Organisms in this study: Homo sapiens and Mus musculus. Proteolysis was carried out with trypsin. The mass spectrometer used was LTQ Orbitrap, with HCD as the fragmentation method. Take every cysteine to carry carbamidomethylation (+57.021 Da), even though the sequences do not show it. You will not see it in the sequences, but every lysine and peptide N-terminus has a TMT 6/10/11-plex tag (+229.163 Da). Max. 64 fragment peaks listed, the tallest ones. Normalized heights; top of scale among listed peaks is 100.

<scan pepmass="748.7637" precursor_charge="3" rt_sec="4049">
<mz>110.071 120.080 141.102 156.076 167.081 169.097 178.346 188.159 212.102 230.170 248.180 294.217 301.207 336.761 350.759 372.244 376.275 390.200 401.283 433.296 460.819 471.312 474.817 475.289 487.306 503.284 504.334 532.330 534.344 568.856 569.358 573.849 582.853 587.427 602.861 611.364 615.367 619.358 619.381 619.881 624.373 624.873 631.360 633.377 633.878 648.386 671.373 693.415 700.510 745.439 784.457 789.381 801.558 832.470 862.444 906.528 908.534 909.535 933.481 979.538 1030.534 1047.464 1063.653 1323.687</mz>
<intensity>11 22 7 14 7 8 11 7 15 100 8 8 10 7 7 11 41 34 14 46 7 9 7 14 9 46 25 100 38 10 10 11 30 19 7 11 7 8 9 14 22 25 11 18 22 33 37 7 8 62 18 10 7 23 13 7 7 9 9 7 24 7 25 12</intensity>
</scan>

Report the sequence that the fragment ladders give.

The precursor, m/z 748.7637 with charge state 3+, has neutral mass 2243.269 Da.

Series: y; read from: C-terminus; start: water plus a proton (19.018):
y1 376.275: +357.257 = K(+229.16)
y2 433.296: +57.021 = G
y3 534.344: +101.048 = T
y4 648.386: +114.042 = N
y5 745.439: +97.053 = P
y6 832.470: +87.031 = S
y7 979.538: +147.068 = F
Whole peptide (MH+) minus the last y ion: 1264.74 = a gap, left open

Start at 1.007 (a proton) and follow the b series from the N-terminus:
b1 587.427: +586.420 = K(+229.16) with the terminal +229.16
b2 700.510: +113.083 = L/I
b3 801.558: +101.048 = T
b5 1063.653: +262.095 = a gap that could be D + F, or M + M

Between the cleavages of b 1063.653 and y 979.538, by the precursor mass: 202.09 = a gap that could be A + M, or T + T

The steps fix KLT[262.095 Da][202.09 Da]FSPNTGK, where a mass stands for residues that they leave open. Each L may be isoleucine.

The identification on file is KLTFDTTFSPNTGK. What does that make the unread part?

Gap 262.095 -> FD (262.095)
Gap 202.09 -> TT (202.095)
Peptide mass: 2243.277 Da (calculated).

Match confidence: secure, 99%
Peak assignments:
376.28	y1+
433.30	y2+
534.34	y3+
648.39	y4+
745.44	y5+
832.47	y6+
979.54	y7+
587.43	b1+
294.22	b1++
700.51	b2+
350.76	b2++
801.56	b3+
401.28	b3++
474.82	b4++
1063.65	b5+
532.33	b5++
582.85	b6++
633.38	b7++
631.36	y4-NH3+
573.85	b6-H2O++
624.37	b7-H2O++
212.10	PN internal
120.08	imm F
230.17	intact tag
624.87	b7-H2O++ iso1
633.88	b7++ iso1